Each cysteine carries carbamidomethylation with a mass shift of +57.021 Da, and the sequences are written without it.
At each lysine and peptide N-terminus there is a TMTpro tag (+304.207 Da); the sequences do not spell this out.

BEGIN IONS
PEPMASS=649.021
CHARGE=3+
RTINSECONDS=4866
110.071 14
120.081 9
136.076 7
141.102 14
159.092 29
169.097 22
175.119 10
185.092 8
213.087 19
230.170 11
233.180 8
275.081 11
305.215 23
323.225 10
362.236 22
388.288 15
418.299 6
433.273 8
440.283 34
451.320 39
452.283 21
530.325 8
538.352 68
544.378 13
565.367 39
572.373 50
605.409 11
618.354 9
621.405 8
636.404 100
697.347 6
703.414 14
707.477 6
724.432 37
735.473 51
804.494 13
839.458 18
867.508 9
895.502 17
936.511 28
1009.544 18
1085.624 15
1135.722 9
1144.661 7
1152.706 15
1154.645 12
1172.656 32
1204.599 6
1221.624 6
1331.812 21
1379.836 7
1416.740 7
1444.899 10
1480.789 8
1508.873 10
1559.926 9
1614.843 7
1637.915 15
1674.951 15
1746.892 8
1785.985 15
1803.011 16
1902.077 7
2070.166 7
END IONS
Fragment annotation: {"immonium F": 120.081, "immonium W": 159.092, "int PD-CO": 185.092, "int PD": 213.087, "int CN": 275.081, "tag ion": 305.215, "y1": 451.320, "b1": 452.283, "y2": 538.352, "b2": 565.367, "b3": 636.404, "a4": 707.477, "y3": 724.432, "b4": 735.473, "y4": 839.458, "a5": 867.508, "b5": 895.502, "y5": 936.511, "b6": 1009.544, "b8-NH3": 1204.599, "b8": 1221.624}
Proposed sequence: FLAVCNPDWSK
Probability correct: 99%
PTMs: only the fixed ones
Chemical formula: C77[13C]14H139N17[15N]4O23S
Theoretical neutral mass: 1944.0424 Da
Matched intensity: 50%
Cleavages seen: 10 of 10
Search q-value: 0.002
Protein match: Phospholipid phosphatase 1 (Plpp1, O08564)
Position in protein: 130-140
Measured neutral mass: 1944.041 Da
Residues the ladder does not order: none

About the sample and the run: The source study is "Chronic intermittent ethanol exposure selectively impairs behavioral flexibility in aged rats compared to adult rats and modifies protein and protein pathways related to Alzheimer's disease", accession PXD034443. Sample species: Rattus norvegicus. Proteins were subjected to digestion with trypsin. Acquired on Q Exactive HF.